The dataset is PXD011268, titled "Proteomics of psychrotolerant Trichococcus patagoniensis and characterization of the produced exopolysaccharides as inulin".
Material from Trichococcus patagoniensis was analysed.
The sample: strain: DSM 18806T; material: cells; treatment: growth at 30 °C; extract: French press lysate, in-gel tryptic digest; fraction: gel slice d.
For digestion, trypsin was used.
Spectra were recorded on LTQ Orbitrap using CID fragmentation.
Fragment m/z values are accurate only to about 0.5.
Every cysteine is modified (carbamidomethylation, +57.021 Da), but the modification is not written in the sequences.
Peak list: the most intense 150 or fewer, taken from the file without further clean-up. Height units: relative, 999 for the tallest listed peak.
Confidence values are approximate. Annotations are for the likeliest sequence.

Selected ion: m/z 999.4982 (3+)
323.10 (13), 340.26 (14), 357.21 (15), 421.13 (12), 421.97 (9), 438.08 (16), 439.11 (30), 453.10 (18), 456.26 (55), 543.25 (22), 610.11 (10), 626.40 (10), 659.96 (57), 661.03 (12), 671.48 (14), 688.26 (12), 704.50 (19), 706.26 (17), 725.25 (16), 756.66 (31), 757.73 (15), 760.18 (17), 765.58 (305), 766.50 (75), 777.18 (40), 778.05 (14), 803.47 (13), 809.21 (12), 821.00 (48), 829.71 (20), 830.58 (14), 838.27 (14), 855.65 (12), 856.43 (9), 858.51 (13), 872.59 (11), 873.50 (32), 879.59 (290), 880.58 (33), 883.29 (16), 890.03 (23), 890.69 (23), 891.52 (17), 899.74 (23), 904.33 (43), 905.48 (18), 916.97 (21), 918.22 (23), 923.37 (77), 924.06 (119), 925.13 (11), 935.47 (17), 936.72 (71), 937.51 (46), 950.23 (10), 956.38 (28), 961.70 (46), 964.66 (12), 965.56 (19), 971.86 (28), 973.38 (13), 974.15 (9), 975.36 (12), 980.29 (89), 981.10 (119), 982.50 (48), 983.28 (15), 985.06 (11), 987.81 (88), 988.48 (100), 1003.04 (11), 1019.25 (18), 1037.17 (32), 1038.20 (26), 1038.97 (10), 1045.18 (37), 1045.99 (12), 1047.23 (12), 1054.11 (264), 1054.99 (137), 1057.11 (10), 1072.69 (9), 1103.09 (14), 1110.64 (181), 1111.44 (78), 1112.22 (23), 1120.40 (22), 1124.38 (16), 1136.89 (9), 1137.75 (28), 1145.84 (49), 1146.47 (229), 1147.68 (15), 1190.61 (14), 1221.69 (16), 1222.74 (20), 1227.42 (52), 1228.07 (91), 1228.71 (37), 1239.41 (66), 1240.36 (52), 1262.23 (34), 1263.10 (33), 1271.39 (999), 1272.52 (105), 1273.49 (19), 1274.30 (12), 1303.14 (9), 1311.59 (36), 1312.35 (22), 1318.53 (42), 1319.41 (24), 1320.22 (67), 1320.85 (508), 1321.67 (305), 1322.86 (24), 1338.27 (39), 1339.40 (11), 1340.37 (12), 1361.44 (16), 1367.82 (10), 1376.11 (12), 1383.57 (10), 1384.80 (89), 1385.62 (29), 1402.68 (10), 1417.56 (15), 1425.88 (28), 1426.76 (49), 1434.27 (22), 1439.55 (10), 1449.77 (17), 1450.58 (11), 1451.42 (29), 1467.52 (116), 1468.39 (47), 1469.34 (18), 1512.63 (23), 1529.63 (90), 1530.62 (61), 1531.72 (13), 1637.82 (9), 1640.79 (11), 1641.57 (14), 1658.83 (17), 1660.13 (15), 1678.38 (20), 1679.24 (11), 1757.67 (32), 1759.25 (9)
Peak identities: y8 = 904.33 | y10 = 1120.40 | y12 = 1318.53 | y14 = 1529.63 | y14++ = 765.58 | y17++ = 936.72 | y19++ = 1054.11 | y20++ = 1110.64 | y21++ = 1146.47 | y22++ = 1228.07 | y23++ = 1271.39 | y24++ = 1320.85 | y25++ = 1384.80 | b4 = 456.26 | b5 = 543.25 | b7 = 777.18 | b11 = 1239.41 | b13 = 1467.52 | b4-NH3 = 439.11 | y16++ or b16-H2O++ = 879.59 | y18++ or b18-H2O++ = 980.29 | b7 isotope = 778.05 | y8 isotope = 905.48 | b11 isotope = 1240.36 | y12 isotope = 1319.41 | b13 isotope = 1468.39 | y14 isotope = 1530.62
Putative IDs:
1) NNKVSYAIFSDVEPNPTTDTVNRGTEK (prob. 0.99)
Mods: none | Chemical formula: C128H202N36O47 | Mass error: +6.8 ppm | Bond coverage: 13 of 26 | Protein's organism: Trichococcus patagoniensis